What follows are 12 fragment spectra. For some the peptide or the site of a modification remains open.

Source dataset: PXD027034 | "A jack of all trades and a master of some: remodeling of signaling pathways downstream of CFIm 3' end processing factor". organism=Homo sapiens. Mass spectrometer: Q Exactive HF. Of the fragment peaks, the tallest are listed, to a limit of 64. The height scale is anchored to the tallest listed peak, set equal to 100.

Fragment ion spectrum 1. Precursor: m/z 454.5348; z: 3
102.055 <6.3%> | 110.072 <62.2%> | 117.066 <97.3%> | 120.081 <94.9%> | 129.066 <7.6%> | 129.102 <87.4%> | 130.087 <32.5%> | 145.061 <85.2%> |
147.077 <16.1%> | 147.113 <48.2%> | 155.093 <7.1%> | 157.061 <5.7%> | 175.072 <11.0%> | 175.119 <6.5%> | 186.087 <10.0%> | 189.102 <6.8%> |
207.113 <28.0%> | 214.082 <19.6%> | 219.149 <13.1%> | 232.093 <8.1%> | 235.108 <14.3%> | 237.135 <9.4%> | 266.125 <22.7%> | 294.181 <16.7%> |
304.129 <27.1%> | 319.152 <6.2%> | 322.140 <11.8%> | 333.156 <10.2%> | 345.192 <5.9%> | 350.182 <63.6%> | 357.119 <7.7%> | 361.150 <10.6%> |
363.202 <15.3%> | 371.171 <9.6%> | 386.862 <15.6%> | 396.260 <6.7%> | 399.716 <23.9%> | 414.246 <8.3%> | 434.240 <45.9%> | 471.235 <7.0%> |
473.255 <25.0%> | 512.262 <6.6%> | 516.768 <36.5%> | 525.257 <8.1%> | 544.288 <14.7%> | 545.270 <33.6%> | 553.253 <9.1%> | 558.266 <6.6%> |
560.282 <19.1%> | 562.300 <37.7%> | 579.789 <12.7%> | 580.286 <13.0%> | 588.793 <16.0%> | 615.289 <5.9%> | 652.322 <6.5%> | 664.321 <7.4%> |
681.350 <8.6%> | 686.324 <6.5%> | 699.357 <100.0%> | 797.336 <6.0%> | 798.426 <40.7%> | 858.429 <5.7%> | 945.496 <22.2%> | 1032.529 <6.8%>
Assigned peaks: y1 147.113, y2 294.181, y6 797.336, b2 145.061, b3 232.093, y1-H2O 129.102, y1-NH3 130.087, y3-H3PO4 363.202, y4-H3PO4 434.240, y5-H3PO4 562.300, y6-H3PO4 699.357, y6-H3PO4^2 350.182, y7-H3PO4 798.426, y7-H3PO4^2 399.716, y8-H3PO4 945.496, y8-H3PO4^2 473.255, y9-H3PO4 1032.529, y9-H3PO4^2 516.768, y10-H3PO4^2 560.282, y11-H3PO4^2 588.793, b3-H2O 214.082, a2 117.066, int. SS-CO 147.077, int. SS-H2O 157.061, int. SS 175.072, int. SF-CO 207.113, int. SF 235.108, int. VH 237.135, int. HQ 266.125, int. SSF-H2O 304.129, int. SSF 322.140, int. SFVH 471.235, int. FVHQ 512.262, immonium H 110.072, immonium F 120.081
Peptide candidates:
  SGSSFVHQAS[+79.9663]FK, 0.99
Monoisotopic mass: 1360.5813 Da | Intensity explained: 81%

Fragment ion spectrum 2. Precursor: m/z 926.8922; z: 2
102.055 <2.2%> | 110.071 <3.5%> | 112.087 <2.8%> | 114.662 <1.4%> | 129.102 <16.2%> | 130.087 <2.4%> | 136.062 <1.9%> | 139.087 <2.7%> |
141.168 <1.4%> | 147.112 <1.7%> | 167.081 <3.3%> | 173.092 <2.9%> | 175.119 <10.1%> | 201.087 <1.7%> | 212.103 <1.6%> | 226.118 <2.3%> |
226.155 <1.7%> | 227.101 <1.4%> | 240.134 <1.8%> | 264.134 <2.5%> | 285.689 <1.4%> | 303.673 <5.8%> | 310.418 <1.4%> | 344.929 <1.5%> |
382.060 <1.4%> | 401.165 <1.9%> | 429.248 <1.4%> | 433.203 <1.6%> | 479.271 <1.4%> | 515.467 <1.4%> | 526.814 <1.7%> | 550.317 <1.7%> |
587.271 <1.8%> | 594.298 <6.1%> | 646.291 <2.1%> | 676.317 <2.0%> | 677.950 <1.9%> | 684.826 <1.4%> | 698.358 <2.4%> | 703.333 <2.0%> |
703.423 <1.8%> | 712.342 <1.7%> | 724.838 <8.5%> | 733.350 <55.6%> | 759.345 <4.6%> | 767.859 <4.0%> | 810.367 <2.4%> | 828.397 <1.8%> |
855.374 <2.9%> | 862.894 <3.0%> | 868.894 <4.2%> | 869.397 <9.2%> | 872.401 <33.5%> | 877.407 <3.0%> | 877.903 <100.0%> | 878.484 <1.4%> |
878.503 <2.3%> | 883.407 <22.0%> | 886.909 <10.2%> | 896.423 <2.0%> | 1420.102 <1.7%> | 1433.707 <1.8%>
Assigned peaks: nothing assigned
Peptide candidates: unknown

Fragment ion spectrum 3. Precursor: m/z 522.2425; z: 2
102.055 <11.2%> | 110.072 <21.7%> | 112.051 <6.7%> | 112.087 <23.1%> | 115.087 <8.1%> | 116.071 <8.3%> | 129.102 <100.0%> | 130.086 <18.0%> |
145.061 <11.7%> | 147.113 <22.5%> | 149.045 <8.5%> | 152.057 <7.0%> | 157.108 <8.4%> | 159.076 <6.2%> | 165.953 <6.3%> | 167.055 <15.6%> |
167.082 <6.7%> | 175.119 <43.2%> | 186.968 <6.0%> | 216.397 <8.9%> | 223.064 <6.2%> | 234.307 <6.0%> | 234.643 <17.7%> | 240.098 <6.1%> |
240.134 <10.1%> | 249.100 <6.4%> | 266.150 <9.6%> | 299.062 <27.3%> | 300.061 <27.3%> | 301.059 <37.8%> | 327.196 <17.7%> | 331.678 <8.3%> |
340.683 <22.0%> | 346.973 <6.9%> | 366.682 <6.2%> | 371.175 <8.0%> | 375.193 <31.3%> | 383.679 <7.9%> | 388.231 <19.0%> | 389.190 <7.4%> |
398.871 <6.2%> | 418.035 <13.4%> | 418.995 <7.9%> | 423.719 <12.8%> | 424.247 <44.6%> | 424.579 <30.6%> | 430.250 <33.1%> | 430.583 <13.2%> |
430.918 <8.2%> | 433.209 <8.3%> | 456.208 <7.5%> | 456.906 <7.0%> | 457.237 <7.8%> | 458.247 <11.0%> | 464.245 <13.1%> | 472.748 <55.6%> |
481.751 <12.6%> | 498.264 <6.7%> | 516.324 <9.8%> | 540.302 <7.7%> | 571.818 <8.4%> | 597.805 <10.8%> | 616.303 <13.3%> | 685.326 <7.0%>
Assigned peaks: nothing assigned
Peptide candidates: none found

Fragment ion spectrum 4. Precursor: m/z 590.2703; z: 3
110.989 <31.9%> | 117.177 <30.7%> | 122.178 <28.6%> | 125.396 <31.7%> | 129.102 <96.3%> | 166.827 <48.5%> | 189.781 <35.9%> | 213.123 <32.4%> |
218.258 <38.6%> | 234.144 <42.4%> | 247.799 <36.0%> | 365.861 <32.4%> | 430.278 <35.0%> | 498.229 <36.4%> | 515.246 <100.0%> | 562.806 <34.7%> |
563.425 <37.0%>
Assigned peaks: nothing assigned
Peptide candidates: unidentified

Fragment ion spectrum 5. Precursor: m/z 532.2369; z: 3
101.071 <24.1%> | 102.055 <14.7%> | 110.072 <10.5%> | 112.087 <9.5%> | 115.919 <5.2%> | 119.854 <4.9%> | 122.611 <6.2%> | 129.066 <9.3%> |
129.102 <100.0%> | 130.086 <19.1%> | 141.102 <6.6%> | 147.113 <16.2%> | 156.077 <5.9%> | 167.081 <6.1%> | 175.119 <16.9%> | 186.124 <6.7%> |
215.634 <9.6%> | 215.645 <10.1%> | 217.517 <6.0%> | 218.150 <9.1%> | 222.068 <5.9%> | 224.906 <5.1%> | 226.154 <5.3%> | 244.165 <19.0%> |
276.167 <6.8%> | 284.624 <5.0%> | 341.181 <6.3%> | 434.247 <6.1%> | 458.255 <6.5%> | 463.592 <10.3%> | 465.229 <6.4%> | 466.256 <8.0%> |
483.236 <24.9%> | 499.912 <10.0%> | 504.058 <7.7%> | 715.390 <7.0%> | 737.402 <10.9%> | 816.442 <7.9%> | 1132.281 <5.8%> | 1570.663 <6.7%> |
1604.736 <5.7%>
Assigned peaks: nothing assigned
Peptide candidates: unidentified

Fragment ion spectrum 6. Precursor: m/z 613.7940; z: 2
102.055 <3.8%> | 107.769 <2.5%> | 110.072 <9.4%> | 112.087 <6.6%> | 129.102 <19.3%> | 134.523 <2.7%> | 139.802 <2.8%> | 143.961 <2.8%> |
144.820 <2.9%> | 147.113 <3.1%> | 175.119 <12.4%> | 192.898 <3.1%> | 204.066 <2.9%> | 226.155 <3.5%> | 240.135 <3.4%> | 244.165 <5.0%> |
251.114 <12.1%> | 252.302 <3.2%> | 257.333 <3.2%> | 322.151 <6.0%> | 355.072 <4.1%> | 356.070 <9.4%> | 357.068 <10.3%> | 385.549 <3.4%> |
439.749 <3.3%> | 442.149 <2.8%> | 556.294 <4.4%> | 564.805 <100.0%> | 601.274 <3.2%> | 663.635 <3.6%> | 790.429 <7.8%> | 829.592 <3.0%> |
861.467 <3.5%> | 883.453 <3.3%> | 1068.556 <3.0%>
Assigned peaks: nothing assigned
Peptide candidates: unassigned

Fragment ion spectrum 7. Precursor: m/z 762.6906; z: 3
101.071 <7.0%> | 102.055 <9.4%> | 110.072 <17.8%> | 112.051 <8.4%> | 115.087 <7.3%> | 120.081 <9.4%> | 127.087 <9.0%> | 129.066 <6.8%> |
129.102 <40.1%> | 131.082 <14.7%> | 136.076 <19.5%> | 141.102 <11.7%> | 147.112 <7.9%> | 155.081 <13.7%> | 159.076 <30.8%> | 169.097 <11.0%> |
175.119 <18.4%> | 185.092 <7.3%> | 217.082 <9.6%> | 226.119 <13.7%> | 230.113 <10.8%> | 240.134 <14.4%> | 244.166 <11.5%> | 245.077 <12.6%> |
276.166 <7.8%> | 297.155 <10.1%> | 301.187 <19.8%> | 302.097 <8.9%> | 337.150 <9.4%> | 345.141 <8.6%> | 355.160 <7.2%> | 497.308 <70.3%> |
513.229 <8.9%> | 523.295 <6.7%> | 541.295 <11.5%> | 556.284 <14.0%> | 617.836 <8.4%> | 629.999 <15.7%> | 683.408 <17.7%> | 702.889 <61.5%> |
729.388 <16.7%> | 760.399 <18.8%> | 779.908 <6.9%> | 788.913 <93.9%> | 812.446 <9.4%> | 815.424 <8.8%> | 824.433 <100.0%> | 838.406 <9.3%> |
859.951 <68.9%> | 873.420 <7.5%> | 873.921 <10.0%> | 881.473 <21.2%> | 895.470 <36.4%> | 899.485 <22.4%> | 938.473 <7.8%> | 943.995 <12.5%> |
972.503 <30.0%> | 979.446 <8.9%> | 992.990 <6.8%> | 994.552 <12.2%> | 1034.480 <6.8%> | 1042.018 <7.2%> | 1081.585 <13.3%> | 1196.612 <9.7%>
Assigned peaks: y1 175.119, y17^2 873.420, y20^2 992.990, b2 245.077, b3 302.097, y5-H3PO4 556.284, y12-H3PO4^2 617.836, y14-H3PO4^2 702.889, y15-H3PO4^2 760.399, y16-H3PO4^2 788.913, y17-H3PO4^2 824.433, y18-H3PO4^2 859.951, y19-H3PO4^2 895.470, y20-H3PO4^2 943.995, y21-H3PO4^2 972.503, a2 217.082, int. GP-CO 127.087, int. AG 129.066, int. PA-CO 141.102, int. GP 155.081, int. PA 169.097, int. GPA 226.119, int. PAA 240.134, int. GPAA 297.155, int. EGPA 355.160, immonium Q 101.071, immonium E 102.055, y17^2+i 873.921
Peptide candidates:
  DEGPAAAGDGLGRPLGPTPS[+79.9663]QSR, 0.50
  DEGPAAAGDGLGRPLGPTPSQS[+79.9663]R, 0.30
  DEGPAAAGDGLGRPLGPT[+79.9663]PSQSR, 0.20
The fragments leave the site open.

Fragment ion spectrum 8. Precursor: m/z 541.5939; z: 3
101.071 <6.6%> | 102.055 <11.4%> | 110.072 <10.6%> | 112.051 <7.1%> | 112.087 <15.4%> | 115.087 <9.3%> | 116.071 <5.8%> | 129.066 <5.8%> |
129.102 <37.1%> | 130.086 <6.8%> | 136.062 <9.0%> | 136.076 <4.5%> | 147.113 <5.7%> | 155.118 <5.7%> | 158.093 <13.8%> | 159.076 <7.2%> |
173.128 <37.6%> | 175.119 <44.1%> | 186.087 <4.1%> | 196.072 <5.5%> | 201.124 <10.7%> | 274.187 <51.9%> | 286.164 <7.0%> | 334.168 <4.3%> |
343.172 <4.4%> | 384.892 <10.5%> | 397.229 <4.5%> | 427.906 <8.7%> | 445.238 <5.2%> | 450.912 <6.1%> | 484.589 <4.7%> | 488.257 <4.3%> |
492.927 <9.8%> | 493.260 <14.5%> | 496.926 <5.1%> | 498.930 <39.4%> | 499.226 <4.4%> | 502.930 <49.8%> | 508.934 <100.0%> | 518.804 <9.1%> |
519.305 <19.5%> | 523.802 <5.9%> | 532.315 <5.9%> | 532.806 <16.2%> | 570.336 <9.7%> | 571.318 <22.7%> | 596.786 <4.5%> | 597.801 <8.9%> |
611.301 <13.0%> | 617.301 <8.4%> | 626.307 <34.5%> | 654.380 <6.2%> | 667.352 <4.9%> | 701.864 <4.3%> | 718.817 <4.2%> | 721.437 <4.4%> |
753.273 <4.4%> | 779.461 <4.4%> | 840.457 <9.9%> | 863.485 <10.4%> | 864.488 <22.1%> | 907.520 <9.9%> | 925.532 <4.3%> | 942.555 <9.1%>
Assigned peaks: nothing assigned
Peptide candidates: unassigned

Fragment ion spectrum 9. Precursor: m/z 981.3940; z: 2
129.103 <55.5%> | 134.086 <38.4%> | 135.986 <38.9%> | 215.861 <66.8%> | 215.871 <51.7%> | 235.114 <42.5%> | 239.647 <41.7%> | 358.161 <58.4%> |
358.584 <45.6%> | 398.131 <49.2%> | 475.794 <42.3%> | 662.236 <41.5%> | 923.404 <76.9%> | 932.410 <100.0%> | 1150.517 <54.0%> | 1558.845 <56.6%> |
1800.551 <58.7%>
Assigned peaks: nothing assigned
Peptide candidates: unknown

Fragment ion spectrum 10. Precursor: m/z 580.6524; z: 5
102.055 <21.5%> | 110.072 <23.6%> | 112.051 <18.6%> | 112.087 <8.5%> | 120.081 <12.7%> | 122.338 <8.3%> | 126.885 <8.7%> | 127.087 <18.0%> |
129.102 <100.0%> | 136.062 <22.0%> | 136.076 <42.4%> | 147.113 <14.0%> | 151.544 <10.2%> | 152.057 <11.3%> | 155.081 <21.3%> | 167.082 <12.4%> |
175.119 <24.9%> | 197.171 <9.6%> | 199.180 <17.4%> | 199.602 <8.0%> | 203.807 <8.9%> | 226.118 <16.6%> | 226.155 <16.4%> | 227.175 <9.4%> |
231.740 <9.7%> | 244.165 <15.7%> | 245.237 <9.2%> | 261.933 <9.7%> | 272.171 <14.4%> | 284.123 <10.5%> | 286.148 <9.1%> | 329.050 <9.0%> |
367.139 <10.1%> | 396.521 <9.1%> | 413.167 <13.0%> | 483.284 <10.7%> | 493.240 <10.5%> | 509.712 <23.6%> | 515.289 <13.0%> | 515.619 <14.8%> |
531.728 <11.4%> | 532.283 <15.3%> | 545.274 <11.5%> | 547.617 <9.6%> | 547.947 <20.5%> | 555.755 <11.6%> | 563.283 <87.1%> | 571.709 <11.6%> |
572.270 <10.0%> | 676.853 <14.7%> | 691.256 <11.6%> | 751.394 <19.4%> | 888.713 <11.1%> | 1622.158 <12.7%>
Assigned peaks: nothing assigned
Peptide candidates: no reliable match

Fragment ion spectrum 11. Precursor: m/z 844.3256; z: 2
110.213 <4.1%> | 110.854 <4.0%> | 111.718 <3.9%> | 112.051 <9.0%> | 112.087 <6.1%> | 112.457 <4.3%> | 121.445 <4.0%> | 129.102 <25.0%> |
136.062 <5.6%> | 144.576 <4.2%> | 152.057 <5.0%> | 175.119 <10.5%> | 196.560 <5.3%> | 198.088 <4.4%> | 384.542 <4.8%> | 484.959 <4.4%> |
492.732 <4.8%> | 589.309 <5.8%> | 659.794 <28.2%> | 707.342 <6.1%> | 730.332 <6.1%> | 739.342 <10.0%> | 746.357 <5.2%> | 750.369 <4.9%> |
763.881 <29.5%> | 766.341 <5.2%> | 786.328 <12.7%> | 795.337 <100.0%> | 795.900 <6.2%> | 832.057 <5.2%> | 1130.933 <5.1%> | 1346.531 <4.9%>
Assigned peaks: nothing assigned
Peptide candidates: no reliable match

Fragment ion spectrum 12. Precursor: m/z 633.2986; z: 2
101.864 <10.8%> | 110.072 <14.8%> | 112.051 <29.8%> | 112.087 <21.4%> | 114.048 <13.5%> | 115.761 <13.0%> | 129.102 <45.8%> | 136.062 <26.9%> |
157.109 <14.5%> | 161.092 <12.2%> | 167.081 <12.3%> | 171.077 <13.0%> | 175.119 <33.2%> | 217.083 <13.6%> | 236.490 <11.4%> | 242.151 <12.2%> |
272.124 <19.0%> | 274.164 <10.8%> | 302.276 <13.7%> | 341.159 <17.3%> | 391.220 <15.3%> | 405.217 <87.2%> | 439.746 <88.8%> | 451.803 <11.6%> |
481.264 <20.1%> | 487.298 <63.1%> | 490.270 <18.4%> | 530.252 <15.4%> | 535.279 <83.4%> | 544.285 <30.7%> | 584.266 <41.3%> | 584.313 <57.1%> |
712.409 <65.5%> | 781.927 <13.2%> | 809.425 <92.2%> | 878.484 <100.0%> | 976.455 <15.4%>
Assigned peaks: y1 175.119, y4 487.298, y6 712.409, y8 976.455, y1-H2O 157.109, y7-H3PO4^2 391.220, y8-H3PO4 878.484, y8-H3PO4^2 439.746, y9-H3PO4^2 490.270, y9-H2O^2 530.252, b2-H2O 171.077, b3-H2O 272.124, a2 161.092, precursor-H3PO4^2 584.313, immonium R-NH3 112.087
Peptide candidates:
  TSTPS[+79.9663]PQPSKR, 0.99
Monoisotopic mass: 1264.5813 Da | Intensity explained: 47%